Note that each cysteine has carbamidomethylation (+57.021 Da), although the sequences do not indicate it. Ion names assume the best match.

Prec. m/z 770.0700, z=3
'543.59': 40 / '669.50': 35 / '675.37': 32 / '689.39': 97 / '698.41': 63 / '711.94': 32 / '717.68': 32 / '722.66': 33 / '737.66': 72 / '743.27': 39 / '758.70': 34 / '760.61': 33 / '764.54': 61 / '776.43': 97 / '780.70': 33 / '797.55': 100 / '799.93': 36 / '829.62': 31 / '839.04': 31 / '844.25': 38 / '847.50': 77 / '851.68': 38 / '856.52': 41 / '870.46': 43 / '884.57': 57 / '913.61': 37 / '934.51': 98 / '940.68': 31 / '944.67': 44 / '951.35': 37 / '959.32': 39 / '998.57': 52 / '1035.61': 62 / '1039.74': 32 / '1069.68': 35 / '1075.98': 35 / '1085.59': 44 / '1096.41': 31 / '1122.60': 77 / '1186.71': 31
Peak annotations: 689.39 [y7]; 776.43 [y8 +S]; 847.50 [y9 +A]; 934.51 [y10 +S]; 1035.61 [y11 +T]; 1122.60 [y12 +S]; 698.41 [b6]; 797.55 [b7 +V]; 884.57 [b8 +S]; 998.57 [b9 +N]; 1085.59 [b10 +S]; 1186.71 [b11 +T]
ID: LREISVVSNSTSTSASPSTLSGK
Confidence: 99%
Also possible: -
Modified residues: none
Share of listed intensity explained: 45%
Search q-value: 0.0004
From protein: Phosphatidylinositol-binding clathrin assembly protein-like isoform X1 (LOC110074281, A0ABM5EWE8)
Protein positions: 343-365
Organism: Pogona vitticeps
Measured neutral mass: 2307.188 Da
Residues the ladder does not order: L1-V6, P17-K23

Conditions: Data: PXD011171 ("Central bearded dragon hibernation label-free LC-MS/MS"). Sample organism: Pogona vitticeps. Protease for the digest: trypsin. These spectra were measured on Orbitrap Fusion Lumos. Fragment tolerance: 0.5 m/z.